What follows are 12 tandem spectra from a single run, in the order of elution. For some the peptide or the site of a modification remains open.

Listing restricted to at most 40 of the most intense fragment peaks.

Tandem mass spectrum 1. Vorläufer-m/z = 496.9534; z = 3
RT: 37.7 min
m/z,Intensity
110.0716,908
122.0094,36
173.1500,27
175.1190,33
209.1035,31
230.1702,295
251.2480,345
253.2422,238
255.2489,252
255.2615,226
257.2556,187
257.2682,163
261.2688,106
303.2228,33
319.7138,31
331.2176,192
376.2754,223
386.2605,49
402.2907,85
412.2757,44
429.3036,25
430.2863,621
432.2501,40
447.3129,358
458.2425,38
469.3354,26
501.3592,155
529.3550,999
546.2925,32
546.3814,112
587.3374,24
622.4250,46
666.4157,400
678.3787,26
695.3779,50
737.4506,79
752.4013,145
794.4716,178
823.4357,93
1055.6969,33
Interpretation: [+229.1629]-TVVHAGC[+45.9877]VAK[+229.1629]
How sure: probable
Observed mass: 1487.838 Da
Fragment assignments: y1 +K[+229.1629] at 376.2754 | y2 +A at 447.3129 | y3 +V at 546.3814 | y4 +C[+45.9877] at 695.3779 | y5 +G at 752.4013 | y6 +A at 823.4357 | b1 +[+229.1629]-T at 331.2176 | b2 +V at 430.2863 | b3 +V at 529.3550 | b4 +H at 666.4157 | b5 +A at 737.4506 | b6 +G at 794.4716 | y2-H2O at 429.3036 | b2-H2O at 412.2757 | a1 at 303.2228 | a2 at 402.2907 | a3 at 501.3592 | HA internal at 209.1035 | immonium H at 110.0716 | intact tag at 230.1702

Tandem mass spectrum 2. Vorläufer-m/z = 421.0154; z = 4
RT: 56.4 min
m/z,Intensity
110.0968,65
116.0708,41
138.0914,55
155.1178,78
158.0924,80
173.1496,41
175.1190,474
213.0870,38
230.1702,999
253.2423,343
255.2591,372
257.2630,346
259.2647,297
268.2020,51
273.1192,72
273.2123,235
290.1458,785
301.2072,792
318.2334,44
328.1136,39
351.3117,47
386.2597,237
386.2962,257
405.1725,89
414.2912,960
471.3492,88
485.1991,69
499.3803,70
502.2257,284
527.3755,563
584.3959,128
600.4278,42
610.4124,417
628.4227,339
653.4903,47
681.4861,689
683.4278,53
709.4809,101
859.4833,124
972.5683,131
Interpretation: (+229.16)-AILT(-18.01)VLK(+229.16)PDDR
How sure: likely
Observed mass: 1680.032 Da
Fragment assignments: y1 +R at 175.1190 | y2 +D at 290.1458 | y3 +D at 405.1725 | y4 +P at 502.2257 | y5 +K(+229.16) at 859.4833 | y6 +L at 972.5683 | b1 +(+229.16)-A at 301.2072 | b2 +I at 414.2912 | b3 +L at 527.3755 | b4 +T(-18.01) at 610.4124 | b5 +V at 709.4809 | y1-NH3 at 158.0924 | y2-NH3 at 273.1192 | y4-NH3 at 485.1991 | a1 at 273.2123 | a2 at 386.2962 | a3 at 499.3803 | a5 at 681.4861 | PD internal at 213.0870 | PDD internal at 328.1136 | LK(+229.16) internal at 471.3492 | LK(+229.16)PD internal at 683.4278 | intact tag at 230.1702

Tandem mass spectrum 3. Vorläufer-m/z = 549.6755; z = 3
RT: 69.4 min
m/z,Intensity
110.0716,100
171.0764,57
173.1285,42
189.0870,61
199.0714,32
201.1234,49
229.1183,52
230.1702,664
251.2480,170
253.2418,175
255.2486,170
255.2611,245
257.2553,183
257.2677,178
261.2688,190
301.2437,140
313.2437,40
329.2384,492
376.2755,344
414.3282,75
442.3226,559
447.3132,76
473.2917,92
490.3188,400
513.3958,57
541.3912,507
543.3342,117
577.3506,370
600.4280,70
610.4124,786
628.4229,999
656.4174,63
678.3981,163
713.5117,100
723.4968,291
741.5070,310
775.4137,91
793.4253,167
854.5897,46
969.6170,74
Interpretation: (+229.16)-VIVSLLDTSNK(+229.16)
How sure: confident
Monoisotopic mass: 1646.0020 Da; Matched intensity: 80%; Cleavages seen: 10 of 10; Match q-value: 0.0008; From protein: Cupin type-1 domain-containing protein (KIW84_032049, A0A9D4XTC5); Protein positions: 166-176; Organism: Pisum sativum; Observed mass: 1646.005 Da; Specificity: one end was not made by the enzyme
Fragment assignments: y1 +K(+229.16) at 376.2755 | y2 +N at 490.3188 | y3 +S at 577.3506 | y4 +T at 678.3981 | y5 +D at 793.4253 | b1 +(+229.16)-V at 329.2384 | b2 +I at 442.3226 | b3 +V at 541.3912 | b4 +S at 628.4229 | b5 +L at 741.5070 | b6 +L at 854.5897 | b7 +D at 969.6170 | y2-NH3 at 473.2917 | y5-H2O at 775.4137 | b4-H2O at 610.4124 | b5-H2O at 723.4968 | a1 at 301.2437 | a2 at 414.3282 | a3 at 513.3958 | a4 at 600.4280 | a5 at 713.5117 | TS-H2O internal at 171.0764 | SL-CO internal at 173.1285 | TS internal at 189.0870 | SL internal at 201.1234 | LD internal at 229.1183 | intact tag at 230.1702

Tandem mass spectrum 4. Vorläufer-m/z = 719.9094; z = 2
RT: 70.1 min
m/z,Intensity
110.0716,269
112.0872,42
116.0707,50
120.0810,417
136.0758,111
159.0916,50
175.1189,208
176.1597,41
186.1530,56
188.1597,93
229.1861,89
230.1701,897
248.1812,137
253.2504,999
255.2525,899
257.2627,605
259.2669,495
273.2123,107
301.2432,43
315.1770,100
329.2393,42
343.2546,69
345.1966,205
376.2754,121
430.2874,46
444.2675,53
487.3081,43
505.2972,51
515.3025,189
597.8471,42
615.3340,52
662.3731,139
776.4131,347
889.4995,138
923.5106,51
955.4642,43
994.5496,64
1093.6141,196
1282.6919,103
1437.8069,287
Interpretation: (+229.16)-DVAFNLFVAGR with an M+1 precursor
How sure: confident
Monoisotopic mass: 1436.7979 Da; Matched intensity: 41%; Cleavages seen: 7 of 10; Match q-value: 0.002; Observed mass: 1437.804 Da (M+1 peak)
Fragment assignments: y1 +R at 175.1189 | y8 at 923.5106 | y9 +A at 994.5496 | y10 +V at 1093.6141 | b1 +(+229.16)-D at 345.1966 | b2 +V at 444.2675 | b3 +A at 515.3025 | b4 +F at 662.3731 | b5 +N at 776.4131 | b6 +L at 889.4995 | a3 at 487.3081 | prec at 1437.8069 | immonium R-NH3 at 112.0872 | immonium F at 120.0810 | intact tag at 230.1701

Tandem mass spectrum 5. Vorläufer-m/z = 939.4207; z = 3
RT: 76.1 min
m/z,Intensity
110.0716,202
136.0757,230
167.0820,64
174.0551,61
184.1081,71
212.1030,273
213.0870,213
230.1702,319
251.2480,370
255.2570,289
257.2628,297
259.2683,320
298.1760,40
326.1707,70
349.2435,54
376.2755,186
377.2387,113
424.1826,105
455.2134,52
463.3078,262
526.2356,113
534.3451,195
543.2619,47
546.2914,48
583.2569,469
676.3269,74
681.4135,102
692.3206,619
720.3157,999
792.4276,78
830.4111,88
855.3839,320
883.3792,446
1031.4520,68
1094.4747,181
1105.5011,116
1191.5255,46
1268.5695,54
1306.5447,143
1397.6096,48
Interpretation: [+229.1629]-FC[+45.9877]GHYPNPDIEYGW[+31.9898]C[+45.9877]FASK[+229.1629]
How sure: possible
Observed mass: 2815.240 Da
Fragment assignments: y1 +K[+229.1629] at 376.2755 | y2 +S at 463.3078 | y3 +A at 534.3451 | y4 +F at 681.4135 | y5 +C[+45.9877] at 830.4111 | y7 +GW[+31.9898] at 1105.5011 | y8 +Y at 1268.5695 | y9 +E at 1397.6096 | b1 +[+229.1629]-F at 377.2387 | b2 +C[+45.9877] at 526.2356 | b3 +G at 583.2569 | b4 +H at 720.3157 | b5 +Y at 883.3792 | b7 +PN at 1094.4747 | b8 +P at 1191.5255 | b9 +D at 1306.5447 | y6-NH3 at 1031.4520 | a1 at 349.2435 | a4 at 692.3206 | a5 at 855.3839 | PN-CO internal at 184.1081 | PN internal at 212.1030 | PD internal at 213.0870 | PDI internal at 326.1707 | PNPD internal at 424.1826 | PDIE internal at 455.2134 | immonium H at 110.0716 | immonium Y at 136.0757 | intact tag at 230.1702

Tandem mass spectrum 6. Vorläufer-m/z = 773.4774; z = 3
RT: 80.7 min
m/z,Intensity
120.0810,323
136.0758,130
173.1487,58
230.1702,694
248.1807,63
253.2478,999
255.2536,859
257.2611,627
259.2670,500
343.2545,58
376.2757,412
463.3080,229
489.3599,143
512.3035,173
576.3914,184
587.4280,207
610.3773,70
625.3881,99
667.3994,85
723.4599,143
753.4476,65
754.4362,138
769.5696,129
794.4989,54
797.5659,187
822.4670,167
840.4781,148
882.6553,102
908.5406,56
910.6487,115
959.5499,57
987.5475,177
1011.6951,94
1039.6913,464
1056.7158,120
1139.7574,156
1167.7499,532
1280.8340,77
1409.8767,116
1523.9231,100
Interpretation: (+229.16)-K(+229.16)PLLEQLENAFSIK(+229.16) with an M+1 precursor
How sure: confident
Monoisotopic mass: 2316.4026 Da; Matched intensity: 47%; Cleavages seen: 12 of 13; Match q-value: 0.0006; From protein: Xylulose kinase (KIW84_050626, A0A9D5ACC0); Protein positions: 122-135; Organism: Pisum sativum; Observed mass: 2317.410 Da (M+1 peak)
Fragment assignments: y1 +K(+229.16) at 376.2757 | y2 +I at 489.3599 | y3 +S at 576.3914 | y4 +F at 723.4599 | y5 +A at 794.4989 | y6 +N at 908.5406 | b1 +(+229.16)-K(+229.16) at 587.4280 | b3 +PL at 797.5659 | b4 +L at 910.6487 | b5 +E at 1039.6913 | b6 +Q at 1167.7499 | b7 +L at 1280.8340 | b8 +E at 1409.8767 | b9 +N at 1523.9231 | a3 at 769.5696 | a4 at 882.6553 | a5 at 1011.6951 | a6 at 1139.7574 | immonium F at 120.0810 | intact tag at 230.1702

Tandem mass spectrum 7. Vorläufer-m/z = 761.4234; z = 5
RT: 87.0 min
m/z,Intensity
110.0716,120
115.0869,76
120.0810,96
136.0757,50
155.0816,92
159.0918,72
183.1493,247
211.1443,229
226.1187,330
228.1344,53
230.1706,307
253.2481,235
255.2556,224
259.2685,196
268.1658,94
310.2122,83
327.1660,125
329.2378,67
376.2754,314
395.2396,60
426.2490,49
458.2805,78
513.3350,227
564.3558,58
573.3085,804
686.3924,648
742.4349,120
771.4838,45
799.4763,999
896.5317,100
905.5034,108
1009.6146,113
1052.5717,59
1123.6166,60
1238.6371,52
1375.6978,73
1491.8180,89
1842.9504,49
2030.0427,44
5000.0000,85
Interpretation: (+229.16)-VEDILPIVAPQTPGLWLNIQHDAFYTQHK(+229.16) with an M+1 precursor
How sure: probable
Monoisotopic mass: 3801.0660 Da; Matched intensity: 84%; Cleavages seen: 16 of 28; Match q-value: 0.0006; From protein: glycerophosphodiester phosphodiesterase (KIW84_020282, A0A9D5B2C6); Protein positions: 157-185; Organism: Pisum sativum; Observed mass: 3802.081 Da (M+1 peak)
Fragment assignments: y1 +K(+229.16) at 376.2754 | y2 +H at 513.3350 | y4 +TQ at 742.4349 | y5 +Y at 905.5034 | y6 +F at 1052.5717 | y7 +A at 1123.6166 | y8 +D at 1238.6371 | y9 +H at 1375.6978 | y14 at 2030.0427 | b1 +(+229.16)-V at 329.2378 | b2 +E at 458.2805 | b3 +D at 573.3085 | b4 +I at 686.3924 | b5 +L at 799.4763 | b6 +P at 896.5317 | b7 +I at 1009.6146 | a5 at 771.4838 | PG internal at 155.0816 | LP-CO internal at 183.1493 | LP internal at 211.1443 | PQ internal at 226.1187 | LN internal at 228.1344 | VAP internal at 268.1658 | PIV internal at 310.2122 | PQT internal at 327.1660 | immonium H at 110.0716 | immonium F at 120.0810 | immonium Y at 136.0757 | immonium W at 159.0918 | intact tag at 230.1706

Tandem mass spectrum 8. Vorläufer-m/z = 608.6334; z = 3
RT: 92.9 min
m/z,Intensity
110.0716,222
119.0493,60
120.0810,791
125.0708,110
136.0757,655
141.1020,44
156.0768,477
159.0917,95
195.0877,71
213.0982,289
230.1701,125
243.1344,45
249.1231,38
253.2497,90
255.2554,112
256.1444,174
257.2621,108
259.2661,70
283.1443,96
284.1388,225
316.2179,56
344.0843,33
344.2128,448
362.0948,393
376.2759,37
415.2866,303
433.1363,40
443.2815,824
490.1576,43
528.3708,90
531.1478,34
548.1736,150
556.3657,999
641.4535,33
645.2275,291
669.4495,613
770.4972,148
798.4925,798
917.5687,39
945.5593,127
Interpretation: [+229.1629]-NVLLEFYAPWC[+45.9877]GH
How sure: probable
Observed mass: 1822.878 Da
Fragment assignments: y1 +H at 156.0768 | y2 +G at 213.0982 | y3 +C[+45.9877] at 362.0948 | y4 +W at 548.1736 | y5 +P at 645.2275 | b1 +[+229.1629]-N at 344.2128 | b2 +V at 443.2815 | b3 +L at 556.3657 | b4 +L at 669.4495 | b5 +E at 798.4925 | b6 +F at 945.5593 | y2-H2O at 195.0877 | y3-H2O at 344.0843 | a1 at 316.2179 | a2 at 415.2866 | a3 at 528.3708 | a4 at 641.4535 | a5 at 770.4972 | a6 at 917.5687 | LE internal at 243.1344 | PW-CO internal at 256.1444 | PW internal at 284.1388 | PWC[+45.9877] internal at 433.1363 | PWC[+45.9877]G internal at 490.1576 | immonium H at 110.0716 | immonium F at 120.0810 | immonium Y at 136.0757 | immonium W at 159.0917 | intact tag at 230.1701

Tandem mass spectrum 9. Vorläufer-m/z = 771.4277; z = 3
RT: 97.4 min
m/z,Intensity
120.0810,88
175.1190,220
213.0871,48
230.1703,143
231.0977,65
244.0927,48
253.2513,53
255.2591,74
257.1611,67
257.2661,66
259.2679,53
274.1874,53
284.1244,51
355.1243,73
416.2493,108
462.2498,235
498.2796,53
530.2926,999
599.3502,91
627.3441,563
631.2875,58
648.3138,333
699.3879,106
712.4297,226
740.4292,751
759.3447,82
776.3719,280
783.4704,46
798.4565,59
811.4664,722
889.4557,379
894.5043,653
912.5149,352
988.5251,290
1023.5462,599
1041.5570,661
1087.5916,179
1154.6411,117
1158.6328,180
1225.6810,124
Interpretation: (+229.16)-WNPLATEIAVVLQGEGMVR
How sure: confident
Monoisotopic mass: 2311.2561 Da; Matched intensity: 93%; Cleavages seen: 16 of 18; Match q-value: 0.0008; From protein: Cupin type-1 domain-containing protein (KIW84_024656, A0A9D5BCZ9); Protein positions: 294-312; Organism: Pisum sativum; Observed mass: 2311.261 Da; Specificity: one end was not made by the enzyme
Fragment assignments: y1 +R at 175.1190 | y2 +V at 274.1874 | y4 +GM at 462.2498 | y6 +GE at 648.3138 | y7 +Q at 776.3719 | y8 +L at 889.4557 | y9 +V at 988.5251 | y10 +V at 1087.5916 | y11 +A at 1158.6328 | b1 +(+229.16)-W at 416.2493 | b2 +N at 530.2926 | b3 +P at 627.3441 | b4 +L at 740.4292 | b5 +A at 811.4664 | b6 +T at 912.5149 | b7 +E at 1041.5570 | b8 +I at 1154.6411 | b9 +A at 1225.6810 | y2-NH3 at 257.1611 | y6-NH3 at 631.2875 | y7-NH3 at 759.3447 | b6-H2O at 894.5043 | b7-H2O at 1023.5462 | a3 at 599.3502 | a4 at 712.4297 | a5 at 783.4704 | TE-H2O internal at 213.0871 | TE internal at 231.0977 | GEG internal at 244.0927 | intact tag at 230.1703

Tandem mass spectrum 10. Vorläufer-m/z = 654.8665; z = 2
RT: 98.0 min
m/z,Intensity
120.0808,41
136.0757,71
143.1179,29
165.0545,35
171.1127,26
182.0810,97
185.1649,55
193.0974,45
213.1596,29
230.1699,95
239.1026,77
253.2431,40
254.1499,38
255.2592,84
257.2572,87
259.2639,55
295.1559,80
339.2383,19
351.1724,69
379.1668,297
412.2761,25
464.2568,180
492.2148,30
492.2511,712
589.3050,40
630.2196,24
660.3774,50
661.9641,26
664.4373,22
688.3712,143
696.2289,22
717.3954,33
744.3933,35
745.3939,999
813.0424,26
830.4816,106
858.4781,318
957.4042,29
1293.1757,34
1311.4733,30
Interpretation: [+229.1629]-C[+45.9877]IPVGLVIGY
How sure: probable
Observed mass: 1307.718 Da
Fragment assignments: y1 +Y at 182.0810 | y2 +G at 239.1026 | b1 +[+229.1629]-C[+45.9877] at 379.1668 | b2 +I at 492.2511 | b3 +P at 589.3050 | b4 +V at 688.3712 | b5 +G at 745.3939 | b6 +L at 858.4781 | a1 at 351.1724 | a2 at 464.2568 | a4 at 660.3774 | a5 at 717.3954 | a6 at 830.4816 | GL-CO internal at 143.1179 | GL internal at 171.1127 | LV-CO internal at 185.1649 | LV internal at 213.1596 | PVG internal at 254.1499 | immonium Y at 136.0757 | intact tag at 230.1699

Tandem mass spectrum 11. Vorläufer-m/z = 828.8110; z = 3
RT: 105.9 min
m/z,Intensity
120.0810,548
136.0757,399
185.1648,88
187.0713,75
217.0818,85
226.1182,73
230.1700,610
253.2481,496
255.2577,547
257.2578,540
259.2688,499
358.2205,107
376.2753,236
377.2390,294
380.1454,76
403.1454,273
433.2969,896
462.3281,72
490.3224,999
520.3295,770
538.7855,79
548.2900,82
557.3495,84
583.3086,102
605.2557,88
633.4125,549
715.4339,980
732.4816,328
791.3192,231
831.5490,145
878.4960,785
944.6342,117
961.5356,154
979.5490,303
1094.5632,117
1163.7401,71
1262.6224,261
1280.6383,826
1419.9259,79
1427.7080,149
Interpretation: (+229.16)-FLPQYTDADFILVVLSGK(+229.16)
How sure: confident
Monoisotopic mass: 2483.4081 Da; Matched intensity: 77%; Cleavages seen: 15 of 17; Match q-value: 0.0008; Observed mass: 2483.411 Da; Specificity: one end was not made by the enzyme
Fragment assignments: y1 +K(+229.16) at 376.2753 | y2 +G at 433.2969 | y3 +S at 520.3295 | y4 +L at 633.4125 | y5 +V at 732.4816 | y6 +V at 831.5490 | y7 +L at 944.6342 | b1 +(+229.16)-F at 377.2390 | b2 +L at 490.3224 | b4 +PQ at 715.4339 | b5 +Y at 878.4960 | b6 +T at 979.5490 | b7 +D at 1094.5632 | b9 +AD at 1280.6383 | b10 +F at 1427.7080 | b6-H2O at 961.5356 | b9-H2O at 1262.6224 | a2 at 462.3281 | DA internal at 187.0713 | TD internal at 217.0818 | PQ internal at 226.1182 | YTD internal at 380.1454 | TDAD internal at 403.1454 | PQYTD internal at 605.2557 | immonium F at 120.0810 | immonium Y at 136.0757 | intact tag at 230.1700

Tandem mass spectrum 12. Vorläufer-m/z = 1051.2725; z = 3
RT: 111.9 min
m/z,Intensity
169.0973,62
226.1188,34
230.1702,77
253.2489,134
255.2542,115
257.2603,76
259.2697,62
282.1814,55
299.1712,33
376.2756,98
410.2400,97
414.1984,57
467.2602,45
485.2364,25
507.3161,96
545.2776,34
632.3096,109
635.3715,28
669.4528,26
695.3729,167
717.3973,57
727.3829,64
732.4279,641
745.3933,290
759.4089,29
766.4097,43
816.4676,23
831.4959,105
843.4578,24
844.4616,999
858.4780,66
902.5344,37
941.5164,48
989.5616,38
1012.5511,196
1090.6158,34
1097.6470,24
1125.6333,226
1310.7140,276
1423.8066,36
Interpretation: (+229.16)-DAESIVPAIQGIDALIILTSAVPQMK(+229.16)
How sure: confident
Monoisotopic mass: 3150.7980 Da; Matched intensity: 84%; Cleavages seen: 17 of 25; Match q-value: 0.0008; From protein: NAD(P)-binding domain-containing protein (KIW84_076528, A0A9D5A2H6); Protein positions: 90-115; Organism: Pisum sativum; Observed mass: 3150.796 Da
Fragment assignments: y1 +K(+229.16) at 376.2756 | y2 +M at 507.3161 | y3 +Q at 635.3715 | y4 +P at 732.4279 | y5 +V at 831.4959 | y6 +A at 902.5344 | y7 +S at 989.5616 | y8 +T at 1090.6158 | b3 +(+229.16)-DAE at 545.2776 | b4 +S at 632.3096 | b5 +I at 745.3933 | b6 +V at 844.4616 | b7 +P at 941.5164 | b8 +A at 1012.5511 | b9 +I at 1125.6333 | b11 +QG at 1310.7140 | b12 +I at 1423.8066 | y19-NH3^2 at 1097.6470 | b5-H2O at 727.3829 | a5 at 717.3973 | a6 at 816.4676 | PA internal at 169.0973 | PQ internal at 226.1188 | PAI internal at 282.1814 | IQG internal at 299.1712 | PAIQ internal at 410.2400 | QGID internal at 414.1984 | PAIQG internal at 467.2602 | intact tag at 230.1702

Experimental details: Organism: Lathyrus oleraceus subsp. oleraceus. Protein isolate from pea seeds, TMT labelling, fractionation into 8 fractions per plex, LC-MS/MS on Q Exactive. Sample conditions: material: seed protein isolate. Proteolytic enzyme: trypsin. Data acquired on Q Exactive.